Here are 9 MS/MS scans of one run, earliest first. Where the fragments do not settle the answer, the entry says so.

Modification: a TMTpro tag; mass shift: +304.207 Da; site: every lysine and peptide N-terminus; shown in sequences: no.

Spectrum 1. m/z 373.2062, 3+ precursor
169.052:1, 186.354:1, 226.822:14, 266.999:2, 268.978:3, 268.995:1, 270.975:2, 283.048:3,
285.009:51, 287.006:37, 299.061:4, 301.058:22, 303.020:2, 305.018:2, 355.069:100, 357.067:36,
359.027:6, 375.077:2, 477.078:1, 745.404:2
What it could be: no reliable match

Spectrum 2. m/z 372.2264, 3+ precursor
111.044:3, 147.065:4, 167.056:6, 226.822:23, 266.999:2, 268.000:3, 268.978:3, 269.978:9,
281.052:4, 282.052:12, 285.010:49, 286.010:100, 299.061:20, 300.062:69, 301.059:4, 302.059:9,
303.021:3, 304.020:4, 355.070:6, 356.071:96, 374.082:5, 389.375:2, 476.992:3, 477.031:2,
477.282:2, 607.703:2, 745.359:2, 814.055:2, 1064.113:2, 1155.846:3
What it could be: none found

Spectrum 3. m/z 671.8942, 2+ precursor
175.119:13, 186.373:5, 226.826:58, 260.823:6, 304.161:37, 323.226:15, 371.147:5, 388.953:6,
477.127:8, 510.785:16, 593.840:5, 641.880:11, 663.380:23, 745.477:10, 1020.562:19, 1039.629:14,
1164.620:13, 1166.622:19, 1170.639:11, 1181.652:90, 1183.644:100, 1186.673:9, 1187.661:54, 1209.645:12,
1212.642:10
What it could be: unassigned

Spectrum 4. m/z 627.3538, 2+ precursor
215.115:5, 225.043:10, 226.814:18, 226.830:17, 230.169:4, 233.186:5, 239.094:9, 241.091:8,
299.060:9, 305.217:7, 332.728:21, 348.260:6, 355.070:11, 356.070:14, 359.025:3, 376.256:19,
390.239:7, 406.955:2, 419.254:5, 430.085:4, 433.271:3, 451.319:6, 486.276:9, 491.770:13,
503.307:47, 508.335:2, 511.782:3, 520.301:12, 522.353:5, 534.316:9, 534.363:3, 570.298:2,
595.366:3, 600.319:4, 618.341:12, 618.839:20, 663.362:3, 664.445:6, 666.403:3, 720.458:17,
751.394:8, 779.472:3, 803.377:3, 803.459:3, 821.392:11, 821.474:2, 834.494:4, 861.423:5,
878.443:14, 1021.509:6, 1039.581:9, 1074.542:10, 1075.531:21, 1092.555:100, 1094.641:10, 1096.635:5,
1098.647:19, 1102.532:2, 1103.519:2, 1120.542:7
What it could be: no peptide assigned

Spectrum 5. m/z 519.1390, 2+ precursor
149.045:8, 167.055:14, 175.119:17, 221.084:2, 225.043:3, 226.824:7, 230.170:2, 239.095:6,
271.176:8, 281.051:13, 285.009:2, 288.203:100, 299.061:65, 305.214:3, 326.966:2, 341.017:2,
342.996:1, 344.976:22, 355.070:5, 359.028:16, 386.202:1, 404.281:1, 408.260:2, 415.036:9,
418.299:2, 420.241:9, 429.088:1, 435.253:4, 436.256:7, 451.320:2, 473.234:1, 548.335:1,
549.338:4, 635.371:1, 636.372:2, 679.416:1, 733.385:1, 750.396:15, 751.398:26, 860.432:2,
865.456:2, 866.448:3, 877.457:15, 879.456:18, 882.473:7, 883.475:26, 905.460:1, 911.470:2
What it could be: no reliable match

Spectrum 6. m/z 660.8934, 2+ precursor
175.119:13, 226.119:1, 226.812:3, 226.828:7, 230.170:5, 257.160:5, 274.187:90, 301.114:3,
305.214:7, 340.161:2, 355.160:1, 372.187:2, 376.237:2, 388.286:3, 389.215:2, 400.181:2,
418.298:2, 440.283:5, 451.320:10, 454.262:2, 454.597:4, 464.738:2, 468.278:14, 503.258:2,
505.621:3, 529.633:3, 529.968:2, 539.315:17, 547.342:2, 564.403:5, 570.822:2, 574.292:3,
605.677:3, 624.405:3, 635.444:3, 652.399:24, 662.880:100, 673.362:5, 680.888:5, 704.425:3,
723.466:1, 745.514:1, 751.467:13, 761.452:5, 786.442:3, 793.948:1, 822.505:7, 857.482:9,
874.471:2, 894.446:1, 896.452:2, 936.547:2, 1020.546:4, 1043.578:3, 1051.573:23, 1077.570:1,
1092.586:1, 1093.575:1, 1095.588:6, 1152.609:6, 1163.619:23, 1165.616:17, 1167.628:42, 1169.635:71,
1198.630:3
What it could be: none found

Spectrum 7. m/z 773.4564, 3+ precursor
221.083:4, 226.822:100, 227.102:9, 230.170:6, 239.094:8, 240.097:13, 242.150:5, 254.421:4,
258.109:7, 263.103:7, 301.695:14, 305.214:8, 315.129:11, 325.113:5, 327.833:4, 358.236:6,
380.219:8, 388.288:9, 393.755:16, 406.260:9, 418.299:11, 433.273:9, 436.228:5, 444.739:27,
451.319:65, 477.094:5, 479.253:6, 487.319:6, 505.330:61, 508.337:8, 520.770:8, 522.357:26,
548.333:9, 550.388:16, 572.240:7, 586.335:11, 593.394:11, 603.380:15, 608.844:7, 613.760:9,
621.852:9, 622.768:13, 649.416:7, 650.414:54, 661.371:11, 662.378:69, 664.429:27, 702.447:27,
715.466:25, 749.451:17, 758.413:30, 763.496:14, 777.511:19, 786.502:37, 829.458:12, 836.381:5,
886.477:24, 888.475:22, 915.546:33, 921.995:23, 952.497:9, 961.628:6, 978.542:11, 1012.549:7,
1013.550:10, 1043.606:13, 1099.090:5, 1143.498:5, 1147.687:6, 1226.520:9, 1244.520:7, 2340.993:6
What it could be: unidentified

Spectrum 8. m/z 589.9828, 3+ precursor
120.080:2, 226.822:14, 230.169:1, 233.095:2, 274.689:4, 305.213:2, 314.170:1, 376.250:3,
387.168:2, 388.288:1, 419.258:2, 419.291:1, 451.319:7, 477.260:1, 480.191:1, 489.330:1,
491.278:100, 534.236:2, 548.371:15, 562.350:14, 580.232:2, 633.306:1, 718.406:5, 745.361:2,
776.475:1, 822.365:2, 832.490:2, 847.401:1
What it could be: unknown

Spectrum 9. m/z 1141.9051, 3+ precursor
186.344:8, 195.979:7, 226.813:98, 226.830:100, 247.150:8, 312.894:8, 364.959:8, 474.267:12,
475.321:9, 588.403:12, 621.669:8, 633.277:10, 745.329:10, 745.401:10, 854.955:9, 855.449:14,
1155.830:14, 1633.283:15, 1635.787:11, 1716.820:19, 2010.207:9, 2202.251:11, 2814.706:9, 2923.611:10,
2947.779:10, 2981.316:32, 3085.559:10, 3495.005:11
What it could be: unknown

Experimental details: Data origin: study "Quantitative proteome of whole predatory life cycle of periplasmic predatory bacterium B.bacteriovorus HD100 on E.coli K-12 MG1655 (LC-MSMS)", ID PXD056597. Organism(s): Bdellovibrio bacteriovorus HD100. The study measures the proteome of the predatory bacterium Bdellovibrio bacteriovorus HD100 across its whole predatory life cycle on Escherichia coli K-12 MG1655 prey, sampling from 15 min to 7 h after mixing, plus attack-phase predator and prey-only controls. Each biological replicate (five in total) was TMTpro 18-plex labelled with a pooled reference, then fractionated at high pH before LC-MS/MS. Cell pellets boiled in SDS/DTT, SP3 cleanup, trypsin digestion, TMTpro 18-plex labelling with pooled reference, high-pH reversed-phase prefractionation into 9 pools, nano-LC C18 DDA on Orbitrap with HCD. Recorded for this sample: strain: HD100 and K-12 MG1655; material: cell pellet; genotype: wild type; medium: Ca/HEPES buffer. The peptides come from proteins digested with trypsin. Mass spectrometer: Orbitrap Fusion Lumos.